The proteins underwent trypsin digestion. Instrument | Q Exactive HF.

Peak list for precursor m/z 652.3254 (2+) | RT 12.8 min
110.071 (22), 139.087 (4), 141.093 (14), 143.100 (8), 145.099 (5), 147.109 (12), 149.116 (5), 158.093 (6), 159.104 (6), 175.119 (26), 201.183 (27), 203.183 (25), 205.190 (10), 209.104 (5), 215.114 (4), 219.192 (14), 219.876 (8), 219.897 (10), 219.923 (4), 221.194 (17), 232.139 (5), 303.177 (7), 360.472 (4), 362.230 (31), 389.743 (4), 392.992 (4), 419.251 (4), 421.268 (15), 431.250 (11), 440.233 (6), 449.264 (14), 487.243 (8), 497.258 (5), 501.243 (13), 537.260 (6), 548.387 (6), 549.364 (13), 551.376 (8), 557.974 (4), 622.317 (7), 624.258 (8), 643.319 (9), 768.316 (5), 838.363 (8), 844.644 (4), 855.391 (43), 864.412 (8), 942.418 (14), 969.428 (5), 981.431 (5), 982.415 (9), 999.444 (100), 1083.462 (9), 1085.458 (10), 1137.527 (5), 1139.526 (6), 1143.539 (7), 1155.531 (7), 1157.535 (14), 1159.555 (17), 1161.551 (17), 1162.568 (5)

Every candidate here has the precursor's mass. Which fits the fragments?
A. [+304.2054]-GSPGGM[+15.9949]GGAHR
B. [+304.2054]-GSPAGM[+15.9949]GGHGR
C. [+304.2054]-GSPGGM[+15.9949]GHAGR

Chosen: C ([+304.2054]-GSPGGM[+15.9949]GHAGR). b and y ions matched to peaks: 8 for A, 6 for B and 11 for C.

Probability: 98%
What each peak is:
H immonium 110.071
y1-NH3 158.093
y1 175.119
y2-NH3 215.114
y2 232.139
y3 303.177
b1 362.230
a2 421.268
b2-H2O 431.250
y4 440.233
b2 449.264
y5 497.258
b8++ 501.243
p-H2O++ 643.319
y9-NH3 838.363
y9 855.391
b7 864.412
y10 942.418